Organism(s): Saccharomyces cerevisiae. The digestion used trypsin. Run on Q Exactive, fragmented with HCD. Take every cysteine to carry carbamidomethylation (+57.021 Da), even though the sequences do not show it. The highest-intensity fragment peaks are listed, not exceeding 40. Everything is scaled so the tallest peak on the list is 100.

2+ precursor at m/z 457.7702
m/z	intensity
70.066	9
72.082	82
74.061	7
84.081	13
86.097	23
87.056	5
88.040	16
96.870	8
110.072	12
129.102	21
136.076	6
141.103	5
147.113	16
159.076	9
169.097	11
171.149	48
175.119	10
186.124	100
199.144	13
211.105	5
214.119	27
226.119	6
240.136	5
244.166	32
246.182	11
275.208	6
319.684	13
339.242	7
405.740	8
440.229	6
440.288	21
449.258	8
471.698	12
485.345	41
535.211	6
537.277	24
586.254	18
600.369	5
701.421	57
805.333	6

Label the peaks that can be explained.
y(1)	147.113
y(2)	275.208
y(4)	485.345
y(5)	600.369
y(6)	701.421
b(2)	214.119
y(1)-18	129.102
a(1)	87.056
a(2)	186.124
parent-17^2	449.258
int. PIK	339.242
P immonium	70.066
V immonium	72.082
T immonium	74.061
K-17 immonium	84.081
L/I immonium	86.097
D immonium	88.040

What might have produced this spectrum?
NVTDPIKK
Confidence: firm

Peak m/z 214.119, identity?
The peak at m/z 214.119 comes from b(2), that is, the first 2 residues (NV), charge 1+.

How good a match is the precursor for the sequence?
From the calculated m/z, 457.7689, an error of +2.8 ppm follows.